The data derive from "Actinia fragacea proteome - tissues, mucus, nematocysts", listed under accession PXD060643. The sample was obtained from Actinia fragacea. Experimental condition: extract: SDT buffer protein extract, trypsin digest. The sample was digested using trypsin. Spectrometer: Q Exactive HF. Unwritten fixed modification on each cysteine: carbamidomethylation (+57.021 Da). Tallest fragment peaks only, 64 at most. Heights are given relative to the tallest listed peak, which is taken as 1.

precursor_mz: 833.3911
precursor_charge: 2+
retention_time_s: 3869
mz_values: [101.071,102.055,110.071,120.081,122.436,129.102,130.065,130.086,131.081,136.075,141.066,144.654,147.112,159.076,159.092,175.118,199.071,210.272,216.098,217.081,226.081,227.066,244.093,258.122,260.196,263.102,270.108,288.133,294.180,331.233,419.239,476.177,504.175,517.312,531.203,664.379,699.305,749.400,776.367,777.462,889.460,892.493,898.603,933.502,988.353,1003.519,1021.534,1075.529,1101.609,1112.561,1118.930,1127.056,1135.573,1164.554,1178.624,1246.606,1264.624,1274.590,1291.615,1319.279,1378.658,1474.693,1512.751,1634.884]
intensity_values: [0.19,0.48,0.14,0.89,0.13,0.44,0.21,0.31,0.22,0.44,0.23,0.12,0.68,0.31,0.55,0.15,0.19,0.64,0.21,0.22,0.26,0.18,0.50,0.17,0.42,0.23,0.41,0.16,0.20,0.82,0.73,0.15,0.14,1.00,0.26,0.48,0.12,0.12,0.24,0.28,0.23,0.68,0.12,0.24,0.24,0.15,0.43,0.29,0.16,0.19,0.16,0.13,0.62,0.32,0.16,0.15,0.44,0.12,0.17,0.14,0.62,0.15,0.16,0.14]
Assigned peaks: y1 = 147.112; y2 = 260.196; y3 = 331.233; y4 = 517.312; y5 = 664.379; y6 = 777.462; y7 = 892.493; y8 = 1021.534; y9 = 1135.573; y10 = 1264.624; y11 = 1378.658; b2 = 159.076; b5 = 531.203; y1-H2O = 129.102; y1-NH3 = 130.086; y8-H2O = 1003.519; y10-H2O = 1246.606; b2-H2O = 141.066; b3-H2O = 270.108; a2 = 131.081; SE-H2O internal = 199.071; EN-CO internal = 216.098; SE internal = 217.081; EN-H2O internal = 226.081; EN internal = 244.093; WA internal = 258.122; immonium E = 102.055; immonium F = 120.081; immonium W = 159.092
Best hit: ASENENEDLFWALK, 99%
Calculated monoisotopic mass: 1664.7682 Da
Cleavages seen: 12 of 13
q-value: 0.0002
Neutral mass: 1664.768 Da